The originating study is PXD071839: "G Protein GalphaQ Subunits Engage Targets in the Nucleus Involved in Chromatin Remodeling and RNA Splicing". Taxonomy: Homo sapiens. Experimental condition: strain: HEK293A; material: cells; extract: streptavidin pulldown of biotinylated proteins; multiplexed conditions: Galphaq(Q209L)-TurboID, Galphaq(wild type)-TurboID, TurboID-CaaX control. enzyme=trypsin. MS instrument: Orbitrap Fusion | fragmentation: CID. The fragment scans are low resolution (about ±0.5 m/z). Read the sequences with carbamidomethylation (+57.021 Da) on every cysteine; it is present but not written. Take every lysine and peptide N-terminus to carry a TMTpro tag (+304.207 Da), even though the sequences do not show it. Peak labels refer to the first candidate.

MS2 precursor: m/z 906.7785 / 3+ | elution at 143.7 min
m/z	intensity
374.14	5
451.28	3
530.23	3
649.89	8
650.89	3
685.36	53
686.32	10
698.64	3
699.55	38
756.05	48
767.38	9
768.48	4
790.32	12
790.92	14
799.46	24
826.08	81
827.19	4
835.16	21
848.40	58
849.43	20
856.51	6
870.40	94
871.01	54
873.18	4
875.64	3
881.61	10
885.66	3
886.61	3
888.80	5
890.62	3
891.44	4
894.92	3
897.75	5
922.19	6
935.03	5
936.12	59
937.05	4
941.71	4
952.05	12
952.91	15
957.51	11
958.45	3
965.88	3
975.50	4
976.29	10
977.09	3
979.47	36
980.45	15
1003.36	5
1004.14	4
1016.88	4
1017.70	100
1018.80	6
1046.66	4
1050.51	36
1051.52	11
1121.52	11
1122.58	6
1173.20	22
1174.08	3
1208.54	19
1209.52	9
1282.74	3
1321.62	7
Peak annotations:
- 374.14: y3 +FAH
- 685.36: y6 +PDV
- 848.40: y7 +Y
- 979.47: y8 +M
- 1050.51: y9 +A
- 1121.52: y10 +A
- 1208.54: y11 +S
- 1321.62: y12 +L
- 881.61: y16^2
- 856.51: b5
- 957.51: b6 +T
- 649.89: b9^2 +PED
- 699.55: b10^2 +V
- 756.05: b11^2 +L
- 799.46: b12^2 +S
- 835.16: b13^2 +A
- 870.40: b14^2 +A
- 936.12: b15^2 +M
- 1017.70: b16^2 +Y
- 1173.20: b19^2 +PDV
- 790.32: b12-18^2
- 826.08: b13-18^2
- 686.32: y6 M+1
- 849.43: y7 M+1
- 958.45: b6 M+1
- 980.45: y8 M+1
- 1051.52: y9 M+1
- 1122.58: y10 M+1
- 1209.52: y11 M+1
Leading candidate: HGEEVTPEDVLSAAMYPDVFAH 99%
Chemical formula: C115[13C]7H181N27[15N]2O39S | Cleavages seen: 11 of 21 | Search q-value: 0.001 | Protein match: Pyruvate carboxylase, mitochondrial (PC, P11498) | Location: 998-1019 | Organism: Homo sapiens | Termini: one end was not made by the enzyme